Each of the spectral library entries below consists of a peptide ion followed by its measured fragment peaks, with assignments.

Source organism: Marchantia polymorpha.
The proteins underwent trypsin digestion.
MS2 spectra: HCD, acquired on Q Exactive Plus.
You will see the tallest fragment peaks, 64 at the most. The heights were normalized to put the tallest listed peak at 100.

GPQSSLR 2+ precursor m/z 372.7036
MZ:532.28; int:100
MZ:185.16; int:58
MZ:462.27; int:44; annotation:y4
MZ:127.09; int:43; annotation:a2
MZ:590.32; int:41; annotation:y5
MZ:155.08; int:23; annotation:b2
MZ:573.30; int:22; annotation:y5-NH3
MZ:175.12; int:20; annotation:y1
MZ:213.16; int:17
MZ:344.19; int:17; annotation:y6²⁺
MZ:101.07; int:17; annotation:imm Q
MZ:147.11; int:14
MZ:461.25; int:13
MZ:129.10; int:12
MZ:631.32; int:11
MZ:375.23; int:9; annotation:y3
MZ:645.37; int:9
MZ:335.68; int:7; annotation:y6-NH3²⁺
MZ:340.18; int:7
MZ:356.07; int:7
MZ:173.13; int:7
MZ:199.18; int:7
MZ:171.11; int:6
MZ:572.31; int:5; annotation:y5-H2O
MZ:390.21; int:5
MZ:357.07; int:5
MZ:158.09; int:5; annotation:y1-NH3
MZ:226.12; int:5; annotation:int PQ
MZ:286.01; int:5
MZ:283.14; int:5; annotation:b3
MZ:172.11; int:5
MZ:285.01; int:5
MZ:130.09; int:4
MZ:316.16; int:4
MZ:286.66; int:4; annotation:y5-H2O²⁺
MZ:515.26; int:4
MZ:355.07; int:4
MZ:287.01; int:3
MZ:503.25; int:3
MZ:657.36; int:3
MZ:272.13; int:3
MZ:112.09; int:3; annotation:imm R-NH3
MZ:115.09; int:3
MZ:143.12; int:3
MZ:284.20; int:3
MZ:326.67; int:2
MZ:432.22; int:2
MZ:227.17; int:2
MZ:288.20; int:2; annotation:y2
MZ:329.68; int:2
MZ:355.19; int:2
MZ:514.27; int:2
MZ:232.14; int:2
MZ:260.20; int:2
MZ:271.17; int:2; annotation:y2-NH3
MZ:364.19; int:2; annotation:p-NH3²⁺
MZ:198.12; int:2; annotation:int PQ-CO
MZ:534.26; int:2
MZ:143.08; int:2
MZ:315.66; int:2
MZ:157.13; int:2
MZ:335.19; int:2; annotation:y6-H2O²⁺
MZ:363.70; int:2; annotation:p-H2O²⁺
MZ:590.23; int:2
P(correct): 0.99

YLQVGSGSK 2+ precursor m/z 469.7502
MZ:136.08; int:100; annotation:imm Y
MZ:249.16; int:65; annotation:a2
MZ:645.32; int:37; annotation:y7-NH3
MZ:461.24; int:35
MZ:662.35; int:32; annotation:y7
MZ:435.22; int:31; annotation:y5
MZ:534.29; int:28; annotation:y6
MZ:101.07; int:18; annotation:imm Q
MZ:175.12; int:17
MZ:522.30; int:15
MZ:775.43; int:14; annotation:y8
MZ:277.15; int:14; annotation:b2
MZ:232.14; int:12
MZ:129.10; int:12; annotation:y1-H2O
MZ:724.40; int:11
MZ:644.33; int:11; annotation:y7-H2O
MZ:359.24; int:10
MZ:147.11; int:9; annotation:y1
MZ:322.67; int:9; annotation:y7-H2O²⁺
MZ:623.35; int:8
MZ:246.15; int:7
MZ:405.21; int:7; annotation:b3
MZ:183.11; int:7
MZ:120.08; int:6
MZ:378.20; int:6; annotation:y4
MZ:198.09; int:6
MZ:242.15; int:6; annotation:int LQ
MZ:291.17; int:6; annotation:y3
MZ:130.09; int:6; annotation:y1-NH3
MZ:185.16; int:6
MZ:725.29; int:5
MZ:383.15; int:5
MZ:217.12; int:5; annotation:y2-NH3
MZ:811.43; int:5
MZ:452.24; int:5
MZ:110.07; int:5
MZ:347.17; int:4
MZ:170.09; int:4
MZ:234.14; int:4; annotation:y2
MZ:267.08; int:4
MZ:365.14; int:4
MZ:102.06; int:4
MZ:417.21; int:4; annotation:y5-H2O
MZ:112.09; int:4
MZ:158.09; int:4
MZ:136.09; int:3
MZ:443.72; int:3
MZ:344.69; int:3
MZ:510.23; int:3
MZ:673.29; int:3
MZ:171.08; int:3
MZ:211.11; int:3
MZ:249.13; int:3
MZ:627.31; int:3
MZ:229.13; int:3
MZ:122.08; int:3
MZ:155.08; int:3
MZ:104.07; int:3
MZ:185.09; int:3
MZ:147.04; int:3
MZ:193.10; int:2
MZ:143.08; int:2
MZ:199.11; int:2
MZ:216.10; int:2
P(correct): 0.99

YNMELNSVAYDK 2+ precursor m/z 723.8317
MZ:136.08; int:100; annotation:imm Y
MZ:278.11; int:79; annotation:b2
MZ:909.47; int:45; annotation:y8
MZ:1169.55; int:38; annotation:y10
MZ:1038.51; int:34; annotation:y9
MZ:796.38; int:33; annotation:y7
MZ:261.09; int:28; annotation:b2-NH3
MZ:233.09; int:28
MZ:496.24; int:28; annotation:y4
MZ:929.52; int:19
MZ:682.34; int:19; annotation:y6
MZ:425.20; int:18; annotation:y3
MZ:661.40; int:16
MZ:262.14; int:14; annotation:y2
MZ:688.39; int:13
MZ:930.51; int:12
MZ:147.11; int:11; annotation:y1
MZ:250.12; int:11; annotation:a2
MZ:316.13; int:11
MZ:687.38; int:11
MZ:202.08; int:10; annotation:int NS
MZ:1283.59; int:9; annotation:y11
MZ:493.17; int:9
MZ:1115.59; int:9
MZ:392.12; int:8; annotation:b3-NH3
MZ:129.10; int:8; annotation:y1-H2O
MZ:521.17; int:8; annotation:b4-NH3
MZ:872.50; int:7
MZ:595.31; int:7; annotation:y5
MZ:409.15; int:7; annotation:b3
MZ:104.05; int:7; annotation:imm M
MZ:175.12; int:7
MZ:741.32; int:7
MZ:1006.49; int:6
MZ:102.06; int:6; annotation:imm E
MZ:1158.59; int:6
MZ:212.10; int:6
MZ:375.13; int:5; annotation:int NME
MZ:816.42; int:5
MZ:174.09; int:5; annotation:int NS-CO
MZ:1044.54; int:5
MZ:627.27; int:5
MZ:331.12; int:5
MZ:101.07; int:5
MZ:218.09; int:4; annotation:int NM-CO
MZ:218.15; int:4
MZ:130.09; int:4; annotation:y1-NH3
MZ:538.20; int:4; annotation:b4
MZ:1244.62; int:4
MZ:246.09; int:4; annotation:int NM
MZ:1114.57; int:4
MZ:1020.49; int:4; annotation:y9-H2O
MZ:313.11; int:4
MZ:1294.54; int:4
MZ:491.26; int:4
MZ:812.35; int:4
MZ:364.13; int:4
MZ:372.19; int:4; annotation:int NSVA
MZ:327.20; int:4
MZ:200.10; int:3
MZ:314.14; int:3
MZ:288.20; int:3
MZ:779.35; int:3; annotation:y7-NH3
MZ:301.15; int:3; annotation:int NSV
P(correct): 0.99

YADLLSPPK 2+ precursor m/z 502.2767
MZ:136.08; int:100; annotation:imm Y
MZ:341.22; int:72; annotation:y3
MZ:207.11; int:55; annotation:a2
MZ:769.44; int:34; annotation:y7
MZ:350.13; int:22; annotation:b3
MZ:428.25; int:22; annotation:y4
MZ:840.48; int:21; annotation:y8
MZ:235.11; int:20; annotation:b2
MZ:244.16; int:12; annotation:y2
MZ:541.33; int:9; annotation:y5
MZ:654.42; int:8; annotation:y6
MZ:243.11; int:8
MZ:143.12; int:7
MZ:147.11; int:6; annotation:y1
MZ:260.20; int:5
MZ:485.27; int:5
MZ:201.12; int:5; annotation:int LS
MZ:129.10; int:4; annotation:y1-H2O
MZ:372.22; int:4
MZ:323.21; int:4; annotation:y3-H2O
MZ:445.24; int:4
MZ:300.15; int:3; annotation:int ADL
MZ:185.09; int:3; annotation:int SP
MZ:356.19; int:3
MZ:183.15; int:3
MZ:130.09; int:3; annotation:y1-NH3
MZ:435.22; int:3; annotation:a4
MZ:229.12; int:3; annotation:int DL
MZ:120.08; int:3
MZ:119.05; int:3
MZ:299.06; int:3
MZ:157.10; int:2; annotation:int SP-CO
MZ:751.43; int:2; annotation:y7-H2O
MZ:429.25; int:2
MZ:410.24; int:2; annotation:y4-H2O
MZ:226.15; int:2; annotation:y2-H2O
MZ:463.22; int:2; annotation:b4
MZ:679.34; int:2
MZ:211.14; int:2
MZ:147.04; int:2
MZ:226.08; int:2
MZ:175.12; int:2
MZ:171.15; int:2
MZ:418.20; int:2
MZ:792.42; int:2
MZ:173.09; int:2
MZ:290.19; int:2
MZ:685.38; int:2
MZ:822.47; int:1; annotation:y8-H2O
MZ:102.06; int:1
MZ:243.13; int:1
MZ:162.09; int:1
MZ:101.07; int:1
MZ:199.18; int:1
MZ:133.06; int:1
MZ:832.45; int:1
MZ:272.17; int:1
MZ:244.09; int:1
MZ:185.16; int:1
MZ:411.22; int:1; annotation:y4-NH3
MZ:195.11; int:1; annotation:int PP
MZ:802.47; int:1
MZ:167.06; int:1
MZ:231.11; int:1
P(correct): 0.99

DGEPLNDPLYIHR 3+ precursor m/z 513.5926
MZ:798.46; int:100; annotation:y6
MZ:183.15; int:79; annotation:int PL-CO
MZ:102.06; int:66; annotation:imm E
MZ:173.06; int:56; annotation:b2
MZ:440.21; int:55; annotation:int PLND
MZ:588.32; int:51; annotation:y4
MZ:1027.53; int:41; annotation:y8
MZ:211.14; int:39; annotation:int PL
MZ:619.34; int:35; annotation:y10²⁺
MZ:425.26; int:32; annotation:y3
MZ:175.12; int:32; annotation:y1
MZ:312.18; int:28; annotation:y2
MZ:136.08; int:28; annotation:imm Y
MZ:764.43; int:27
MZ:399.73; int:26; annotation:y6²⁺
MZ:120.08; int:23
MZ:263.07; int:23
MZ:145.06; int:22; annotation:a2
MZ:302.10; int:21; annotation:b3
MZ:651.35; int:21
MZ:130.05; int:20
MZ:325.18; int:19; annotation:int PLN
MZ:182.04; int:18
MZ:913.49; int:16; annotation:y7
MZ:187.07; int:16; annotation:int GE
MZ:129.10; int:16
MZ:127.05; int:14
MZ:147.11; int:14
MZ:538.26; int:13
MZ:284.09; int:13; annotation:b3-H2O
MZ:701.41; int:11; annotation:y5
MZ:537.26; int:10; annotation:int PLNDP
MZ:143.12; int:9
MZ:256.09; int:9
MZ:413.23; int:9; annotation:y10³⁺
MZ:260.20; int:8
MZ:376.15; int:8
MZ:1140.59; int:8
MZ:215.14; int:8
MZ:570.81; int:8; annotation:y9²⁺
MZ:274.10; int:8; annotation:a3
MZ:409.22; int:7
MZ:343.16; int:7; annotation:int LND
MZ:238.08; int:7
MZ:811.44; int:7
MZ:187.14; int:7
MZ:856.49; int:6
MZ:650.35; int:6; annotation:int PLNDPL
MZ:642.39; int:6
MZ:171.11; int:6
MZ:130.09; int:6
MZ:227.10; int:6; annotation:int EP
MZ:110.07; int:6; annotation:imm H
MZ:481.75; int:5
MZ:246.04; int:5
MZ:197.13; int:5
MZ:294.67; int:5; annotation:y4²⁺
MZ:321.70; int:5
MZ:228.13; int:5; annotation:int LN
MZ:267.06; int:5
MZ:199.07; int:5
MZ:456.77; int:5
MZ:394.21; int:5
MZ:610.82; int:5; annotation:y10-NH3²⁺
P(correct): 0.99